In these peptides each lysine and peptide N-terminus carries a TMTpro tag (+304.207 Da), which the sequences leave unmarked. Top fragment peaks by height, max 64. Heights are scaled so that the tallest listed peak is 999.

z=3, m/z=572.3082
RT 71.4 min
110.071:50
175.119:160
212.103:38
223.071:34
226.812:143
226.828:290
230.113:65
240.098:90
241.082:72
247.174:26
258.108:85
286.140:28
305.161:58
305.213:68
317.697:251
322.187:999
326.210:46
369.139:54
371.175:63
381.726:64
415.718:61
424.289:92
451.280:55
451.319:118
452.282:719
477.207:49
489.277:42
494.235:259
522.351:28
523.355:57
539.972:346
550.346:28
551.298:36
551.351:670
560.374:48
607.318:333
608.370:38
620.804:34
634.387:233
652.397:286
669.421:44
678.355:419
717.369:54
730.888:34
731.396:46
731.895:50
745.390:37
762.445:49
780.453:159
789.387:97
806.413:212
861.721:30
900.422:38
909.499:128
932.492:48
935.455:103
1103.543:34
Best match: FVTQEQALGDFR
Conf.: 99%
Lower-ranked matches: none close
Modified residues: only the fixed ones
Formula: C71[13C]7H120N18[15N]2O23
Monoisotopic mass: 1713.9011 Da
Precursor mass error: +1.0 ppm
Bonds covered: 10 of 11
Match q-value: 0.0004
Protein match: Cell division protein FtsX (ftsX, Q6MRC2)
Position in protein: 32-43
Species: Bdellovibrio bacteriovorus
Stretches of unproven order: G9-D10
Peak identities: 175.119 -> y1+, 322.187 -> y2+, 494.235 -> y4+, 607.318 -> y5+, 678.355 -> y6+, 806.413 -> y7+, 935.455 -> y8+, 452.282 -> b1+, 551.351 -> b2+, 652.397 -> b3+, 780.453 -> b4+, 909.499 -> b5+, 305.161 -> y2-NH3+, 477.207 -> y4-NH3+, 789.387 -> y7-NH3+, 634.387 -> b3-H2O+, 762.445 -> b4-H2O+, 424.289 -> a1+, 523.355 -> a2+, 212.103 -> int(TQ-H2O), 230.113 -> int(TQ), 240.098 -> int(QE-H2O), 258.108 -> int(QE), 286.140 -> int(LGD), 305.213 -> tag ion

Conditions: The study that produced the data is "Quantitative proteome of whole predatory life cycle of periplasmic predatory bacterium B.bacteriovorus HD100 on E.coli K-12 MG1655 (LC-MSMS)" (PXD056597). The material is from Bdellovibrio bacteriovorus HD100. Conditions of this sample: strain: HD100 and K-12 MG1655; material: cell pellet; genotype: wild type; medium: Ca/HEPES buffer. The proteins underwent trypsin digestion. Note that the instrument was Orbitrap Fusion Lumos.